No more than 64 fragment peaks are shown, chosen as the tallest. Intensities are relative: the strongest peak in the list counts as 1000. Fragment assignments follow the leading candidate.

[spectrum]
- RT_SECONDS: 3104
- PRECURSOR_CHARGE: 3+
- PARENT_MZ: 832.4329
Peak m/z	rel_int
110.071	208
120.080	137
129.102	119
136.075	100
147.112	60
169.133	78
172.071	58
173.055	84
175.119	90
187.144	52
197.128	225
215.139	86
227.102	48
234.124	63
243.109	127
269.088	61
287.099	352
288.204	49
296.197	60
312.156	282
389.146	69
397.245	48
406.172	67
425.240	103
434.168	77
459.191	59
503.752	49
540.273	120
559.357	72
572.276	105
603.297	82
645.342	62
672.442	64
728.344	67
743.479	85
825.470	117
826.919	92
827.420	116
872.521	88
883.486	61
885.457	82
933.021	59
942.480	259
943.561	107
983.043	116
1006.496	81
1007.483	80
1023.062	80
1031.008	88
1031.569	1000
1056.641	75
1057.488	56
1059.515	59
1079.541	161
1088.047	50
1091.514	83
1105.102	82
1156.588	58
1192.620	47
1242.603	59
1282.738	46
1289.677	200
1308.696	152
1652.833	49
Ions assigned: Imm-F 120.080, b2 173.055, y1 175.119, b3-H2O 269.088, b3 287.099, y2 288.204, a4 406.172, b4 434.168, y5 559.357, y6 672.442, y7 743.479, y15++ 825.470, y8 872.521, y9 943.561, y18++ 983.043, y19-NH3++ 1023.062, y19++ 1031.569, y10 1056.641, y20++ 1105.102, y12 1282.738
Candidates: {"DGNFPTVDRPNPEIAEALTLGLR": "99%"}
Modified residues: none; Formula: C109H175N31O36; Theoretical neutral mass: 2494.2816 Da; Share of listed intensity explained: 40%; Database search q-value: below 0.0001

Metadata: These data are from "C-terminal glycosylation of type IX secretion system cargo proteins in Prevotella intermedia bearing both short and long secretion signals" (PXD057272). The biological material was derived from Prevotella intermedia ATCC 25611 = DSM 20706. Sample conditions: strain: ATCC 25611; medium: brain-heart infusion and tryptic soy broth with hemin, vitamin K and cysteine; time: 24 h growth. enzyme=trypsin. The experiment used Orbitrap Fusion Lumos as its mass spectrometer.